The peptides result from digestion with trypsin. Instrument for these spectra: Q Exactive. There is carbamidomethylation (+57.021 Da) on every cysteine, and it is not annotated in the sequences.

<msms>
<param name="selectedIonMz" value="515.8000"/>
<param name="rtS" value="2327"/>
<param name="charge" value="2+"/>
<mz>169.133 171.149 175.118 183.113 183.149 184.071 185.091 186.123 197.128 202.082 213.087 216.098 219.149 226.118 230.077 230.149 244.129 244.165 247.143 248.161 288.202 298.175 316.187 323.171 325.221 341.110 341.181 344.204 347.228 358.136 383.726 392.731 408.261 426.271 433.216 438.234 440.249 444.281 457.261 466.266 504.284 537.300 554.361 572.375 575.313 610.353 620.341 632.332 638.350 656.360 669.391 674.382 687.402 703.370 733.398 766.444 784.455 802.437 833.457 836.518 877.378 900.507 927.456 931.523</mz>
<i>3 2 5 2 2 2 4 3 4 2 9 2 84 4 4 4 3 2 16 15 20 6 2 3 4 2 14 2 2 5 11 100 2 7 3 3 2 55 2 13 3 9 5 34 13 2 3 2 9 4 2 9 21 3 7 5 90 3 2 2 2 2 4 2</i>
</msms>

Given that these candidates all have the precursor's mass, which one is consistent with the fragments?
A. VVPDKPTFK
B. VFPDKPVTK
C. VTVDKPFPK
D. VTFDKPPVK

VFPDKPVTK, labeled B.

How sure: confident, 99%
Peak identities:
y2: 248.16
y3: 347.23
y4: 444.28
y5: 572.38
y6: 687.40
y6²⁺: 344.20
y7: 784.46
y7²⁺: 392.73
y8: 931.52
y8²⁺: 466.27
b2: 247.14
y2-H2O: 230.15
y4-H2O: 426.27
y5-H2O: 554.36
y6-H2O: 669.39
y7-H2O: 766.44
y7-H2O²⁺: 383.73
y8-H2O²⁺: 457.26
a2: 219.15
internal-PV-CO: 169.13
internal-PD-CO: 185.09
internal-PV: 197.13
internal-PD: 213.09
internal-DK: 244.13
internal-PVT: 298.18
internal-KPV: 325.22
internal-PDK: 341.18
internal-PDKP: 438.23
internal-DKPV: 440.25
internal-PDKPV: 537.30
internal-PDKPVT: 638.35